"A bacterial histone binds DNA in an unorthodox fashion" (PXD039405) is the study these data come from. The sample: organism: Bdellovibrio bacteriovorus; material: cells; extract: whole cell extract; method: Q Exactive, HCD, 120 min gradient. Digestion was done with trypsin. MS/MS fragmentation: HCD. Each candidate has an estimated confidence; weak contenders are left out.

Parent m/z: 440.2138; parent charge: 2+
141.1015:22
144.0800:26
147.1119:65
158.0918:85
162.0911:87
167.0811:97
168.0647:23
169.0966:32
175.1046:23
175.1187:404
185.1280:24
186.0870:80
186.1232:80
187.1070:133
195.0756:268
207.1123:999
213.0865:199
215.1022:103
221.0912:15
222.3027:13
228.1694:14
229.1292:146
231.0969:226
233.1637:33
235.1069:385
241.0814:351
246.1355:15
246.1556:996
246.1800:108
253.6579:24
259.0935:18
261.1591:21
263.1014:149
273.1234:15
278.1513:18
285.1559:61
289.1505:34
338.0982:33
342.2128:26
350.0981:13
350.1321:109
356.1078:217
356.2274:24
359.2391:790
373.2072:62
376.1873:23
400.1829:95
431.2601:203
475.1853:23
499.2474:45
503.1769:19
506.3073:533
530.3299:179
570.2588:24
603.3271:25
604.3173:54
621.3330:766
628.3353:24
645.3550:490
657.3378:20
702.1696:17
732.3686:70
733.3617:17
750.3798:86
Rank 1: EEDFIAR, 0.99
Formula: C38H58N10O14; Calculated monoisotopic mass: 878.4134 Da; Precursor mass error: -0.4 ppm; Explained intensity: 58%; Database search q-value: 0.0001
Peak assignments: y1 175.1187, y2 246.1556, y3 359.2391, y4 506.3073, y4 2+ 253.6579, y5 621.3330, y6 750.3798, b2 259.0935, y1-NH3 158.0918, y2-NH3 229.1292, y3-NH3 342.2128, y5-H2O 603.3271, y6-H2O 732.3686, b2-H2O 241.0814, b3-H2O 356.1078, b4-H2O 503.1769, a2 231.0969, internal-IA 185.1280, internal-FI-CO 233.1637, internal-DF-CO 235.1069, internal-FI 261.1591, internal-DF 263.1014, internal-DFI 376.1873